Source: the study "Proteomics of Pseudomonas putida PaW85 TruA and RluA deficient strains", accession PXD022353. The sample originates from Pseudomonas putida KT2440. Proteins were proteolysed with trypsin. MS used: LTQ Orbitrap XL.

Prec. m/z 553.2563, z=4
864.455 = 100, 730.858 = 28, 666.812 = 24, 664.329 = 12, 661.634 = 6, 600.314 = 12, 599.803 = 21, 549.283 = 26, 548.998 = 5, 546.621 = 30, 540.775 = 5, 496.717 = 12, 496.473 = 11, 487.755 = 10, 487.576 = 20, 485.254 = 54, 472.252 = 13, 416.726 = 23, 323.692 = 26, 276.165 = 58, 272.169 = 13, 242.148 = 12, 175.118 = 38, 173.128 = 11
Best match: INHEMEEETQHADALMRR
Chance of being right: 90%
Lower-ranked matches: nothing close
Modified residues: none
Calculated mass: 2209.0004 Da
Precursor error: -2.0 ppm
Intensity explained: 40%
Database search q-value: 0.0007
Measured neutral mass: 2208.996 Da
Order taken from the database: I1-N2, H3-E7, A12-D13, A14-R17
Matched peaks: 175.118 [y1], 323.692 [y5 2+], 416.726 [y7 2+], 485.254 [y8 2+], 496.473 [y16 4+], 540.775 [y9-NH3 2+], 548.998 [prec-NH3 4+], 549.283 [y9 2+], 599.803 [y10 2+], 661.634 [y16 3+], 664.329 [y11 2+]